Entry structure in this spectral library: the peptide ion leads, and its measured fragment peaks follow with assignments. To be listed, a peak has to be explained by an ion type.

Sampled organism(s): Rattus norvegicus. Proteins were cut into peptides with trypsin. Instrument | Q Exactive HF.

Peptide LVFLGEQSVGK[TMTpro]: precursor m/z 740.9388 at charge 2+
120.081 33 Imm-F
185.165 25 a2
187.071 6 GE internal
213.160 53 b2
233.165 17 FL-CO internal
247.144 5 VF internal
261.160 11 FL internal
300.155 7 LGE internal
305.214 5 intact tag
315.130 6 GEQ internal
318.181 10 FLG internal
360.228 29 b3
402.748 3 y5-H2O++
428.213 6 LGEQ internal
447.224 6 FLGE internal
451.320 18 y1
508.341 100 y2
607.410 35 y3
694.442 58 y4
804.490 6 y5-H2O
805.473 16 y5-NH3
822.500 24 y5
933.533 3 y6-H2O
951.543 11 y6
990.553 4 y7-H2O
991.539 5 y7-NH3
1008.565 46 y7
1121.649 8 y8
1268.719 3 y9
Est. probability: 0.99

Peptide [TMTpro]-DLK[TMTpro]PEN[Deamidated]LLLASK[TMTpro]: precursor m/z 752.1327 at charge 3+
305.214 21 intact tag
451.320 100 y1
538.352 22 y2
609.389 26 y3
722.474 22 y4
835.556 16 y5
948.641 49 y6
965.627 35 b3
1289.764 33 y9
1306.750 93 b6
1419.835 29 b7
1532.920 30 b8
1646.003 19 b9
Est. probability: 0.95

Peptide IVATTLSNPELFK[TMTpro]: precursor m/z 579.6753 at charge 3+
120.081 31 Imm-F
185.165 45 a2
199.108 17 PE-CO internal
213.160 24 b2
215.139 4 TL internal
227.103 30 PE internal
284.197 5 b3
305.214 9 intact tag
340.187 8 PEL internal
451.320 84 y1
468.282 8 b5-H2O
486.292 6 b5
598.388 100 y2
668.397 6 b7-H2O
711.472 52 y3
782.439 11 b8-H2O
800.451 7 b8
822.505 6 y4-H2O
840.515 9 y4
919.558 5 y5-H2O
937.567 31 y5
Est. probability: 0.99

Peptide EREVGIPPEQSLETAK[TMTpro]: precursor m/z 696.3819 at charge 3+
305.214 4 intact tag
324.155 7 PPE internal
355.161 4 PEQ internal
451.320 32 y1
452.214 12 PPEQ internal
522.357 24 y2
539.246 10 PPEQS internal
571.283 15 b5
623.405 33 y3
656.373 54 a6
666.356 6 b6-H2O
684.368 100 b6
734.437 7 y4-H2O
752.447 25 y4
781.423 3 b7
865.531 6 y5
952.564 7 y6
979.522 5 a9
1007.516 18 b9
1135.574 6 b10
1194.611 5 a11
1204.595 12 b11-H2O
1222.607 10 b11
1385.752 5 y10-H2O
1403.771 31 y10
Est. probability: 0.99

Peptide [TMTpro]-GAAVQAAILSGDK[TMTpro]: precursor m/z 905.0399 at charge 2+
305.215 5 intact tag
362.236 5 b1
433.273 10 b2
451.320 19 y1
476.315 2 a3
504.310 19 b3
566.347 3 y2
575.383 4 a4
603.379 21 b4
623.368 12 y3
703.443 3 a5
710.400 21 y4
731.437 20 b5
802.474 22 b6
823.484 22 y5
873.511 32 b7
896.035 4 precursor-H2O++
936.569 12 y6
958.600 3 a8
986.595 25 b8
1007.606 12 y7
1078.643 12 y8
1099.680 15 b9
1186.711 5 b10
1189.675 4 y9-NH3
1206.702 10 y9
1305.770 5 y10
1358.760 9 b12
1376.803 4 y11
1809.072 100 precursor
Est. probability: 0.99